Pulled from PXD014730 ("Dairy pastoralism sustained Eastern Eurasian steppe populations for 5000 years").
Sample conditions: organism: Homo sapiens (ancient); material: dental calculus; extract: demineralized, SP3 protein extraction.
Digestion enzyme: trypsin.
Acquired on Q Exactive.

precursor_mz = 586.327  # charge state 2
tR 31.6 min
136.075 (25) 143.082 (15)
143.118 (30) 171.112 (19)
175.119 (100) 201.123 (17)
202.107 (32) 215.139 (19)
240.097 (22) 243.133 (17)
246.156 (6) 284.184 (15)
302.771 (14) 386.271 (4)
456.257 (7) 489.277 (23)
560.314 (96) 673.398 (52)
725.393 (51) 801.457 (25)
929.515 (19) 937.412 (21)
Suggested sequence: IEQQIATAAAR (confidence 99%)
Modified residues: none
Theoretical neutral mass: 1170.6357 Da
Matched intensity: 60%
Bonds covered: 7 of 10
Precursor neutral mass: 1170.639 Da
Stretches of unproven order: I1-E2, T7-A9
Identified fragments: 175.119 [y(1)], 560.314 [y(6)], 673.398 [y(7)], 801.457 [y(8)], 489.277 [y(5)], 929.515 [y(9)], 215.139 [a(2)], 243.133 [b(2)], 143.082 [int AA], 456.257 [y(9)-H2O^2+], 246.156 [y(2)]